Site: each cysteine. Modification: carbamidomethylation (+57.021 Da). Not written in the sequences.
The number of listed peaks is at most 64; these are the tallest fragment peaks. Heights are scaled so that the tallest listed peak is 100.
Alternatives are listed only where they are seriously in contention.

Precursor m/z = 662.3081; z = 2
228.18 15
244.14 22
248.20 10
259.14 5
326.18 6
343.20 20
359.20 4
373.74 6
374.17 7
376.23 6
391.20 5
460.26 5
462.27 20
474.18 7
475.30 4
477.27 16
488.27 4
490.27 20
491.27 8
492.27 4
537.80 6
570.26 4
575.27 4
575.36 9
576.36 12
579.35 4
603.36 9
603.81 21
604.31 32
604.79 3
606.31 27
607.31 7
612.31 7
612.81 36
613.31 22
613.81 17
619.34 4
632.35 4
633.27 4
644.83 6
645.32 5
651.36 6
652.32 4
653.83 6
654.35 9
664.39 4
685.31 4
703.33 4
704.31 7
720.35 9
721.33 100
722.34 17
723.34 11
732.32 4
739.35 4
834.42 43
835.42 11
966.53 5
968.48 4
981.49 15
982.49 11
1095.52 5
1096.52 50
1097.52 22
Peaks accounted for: [(228.18, "b(2)"), (248.20, "y(2)"), (326.18, "b(3)-NH3"), (343.20, "b(3)"), (460.26, "y(4)-NH3"), (462.27, "a(4)"), (477.27, "y(4)"), (490.27, "b(4)"), (575.36, "a(5)"), (603.36, "b(5)"), (603.81, "y(10)-H2O++"), (606.31, "y(5)"), (607.31, "y(5) M+1"), (612.81, "y(10)++"), (703.33, "y(6)-H2O"), (704.31, "y(6)-NH3"), (721.33, "y(6)"), (722.34, "y(6) M+1"), (834.42, "y(7)"), (835.42, "y(7) M+1"), (981.49, "y(8)"), (982.49, "y(8) M+1"), (1096.52, "y(9)"), (1097.52, "y(9) M+1")]
Likeliest peptide: VQDFLN(deam)ENDTK
ID confidence: highly likely, 85%
Close rivals: VQDFLNEN(deam)DTK, less likely, 10%
Same sequence; the site is what is uncertain.
Modifications: deamidation on N6
Calculated monoisotopic mass: 1322.5990 Da
Explained intensity: 63%
Bond coverage: 8 of 10
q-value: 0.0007
Protein match: ATP-dependent bile acid permease (YBT1, P32386)
Species: Saccharomyces cerevisiae
Observed mass: 1322.602 Da
Stretches of unproven order: N8-D9, T10-K11

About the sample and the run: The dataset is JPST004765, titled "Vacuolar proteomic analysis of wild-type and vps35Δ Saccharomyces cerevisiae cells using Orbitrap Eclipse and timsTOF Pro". Sampled organism(s): Saccharomyces cerevisiae. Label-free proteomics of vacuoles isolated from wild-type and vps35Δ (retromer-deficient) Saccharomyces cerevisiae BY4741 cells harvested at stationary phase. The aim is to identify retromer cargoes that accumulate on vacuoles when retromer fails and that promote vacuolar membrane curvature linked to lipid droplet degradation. Experimental condition: strain: BY4741; material: isolated vacuoles; genotype: vps35 deletion; time: stationary phase. Digestion of the proteins employed trypsin. Fragments were measured at unit resolution, so match them within 0.5 m/z.